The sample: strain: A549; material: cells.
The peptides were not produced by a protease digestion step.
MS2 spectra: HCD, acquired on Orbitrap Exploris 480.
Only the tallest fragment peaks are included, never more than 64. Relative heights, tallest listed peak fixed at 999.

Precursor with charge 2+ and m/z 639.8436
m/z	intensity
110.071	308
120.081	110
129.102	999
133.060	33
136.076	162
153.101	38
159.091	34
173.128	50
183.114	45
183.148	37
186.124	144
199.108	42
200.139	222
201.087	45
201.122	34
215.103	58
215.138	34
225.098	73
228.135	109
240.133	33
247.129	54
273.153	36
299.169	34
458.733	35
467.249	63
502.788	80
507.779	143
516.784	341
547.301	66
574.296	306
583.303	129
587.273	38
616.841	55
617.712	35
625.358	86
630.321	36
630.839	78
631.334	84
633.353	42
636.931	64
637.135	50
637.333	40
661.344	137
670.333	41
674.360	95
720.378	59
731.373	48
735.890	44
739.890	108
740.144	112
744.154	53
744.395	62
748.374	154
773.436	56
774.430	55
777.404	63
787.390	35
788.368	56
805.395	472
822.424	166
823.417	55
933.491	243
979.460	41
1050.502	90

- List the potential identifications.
  TRAAFNSGKVDI
Assignment confidence: 99%

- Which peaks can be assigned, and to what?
  247.13,y2
547.30,b5
661.34,b6
748.37,b7
805.40,b8
933.49,b9
467.25,b9 2+
516.78,b10 2+
574.30,b11 2+
787.39,b8-H2O
788.37,b8-NH3
458.73,b9-NH3 2+
507.78,b10-H2O 2+
720.38,a7
777.40,a8
630.84,p-H2O 2+
631.33,p-NH3 2+
273.15,int(SGK)
120.08,Imm-F

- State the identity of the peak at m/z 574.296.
  The ion b11 2+ gives the peak at m/z 574.296; it corresponds to the first 11 residues (TRAAFNSGKVD), charge 2+.

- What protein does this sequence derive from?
  Glyceraldehyde-3-phosphate dehydrogenase (GAPDH, P04406, Homo sapiens), residues 19 to 30.

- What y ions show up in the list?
  y2.

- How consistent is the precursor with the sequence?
  Calculated m/z 639.8437 implies an error of -0.1 ppm.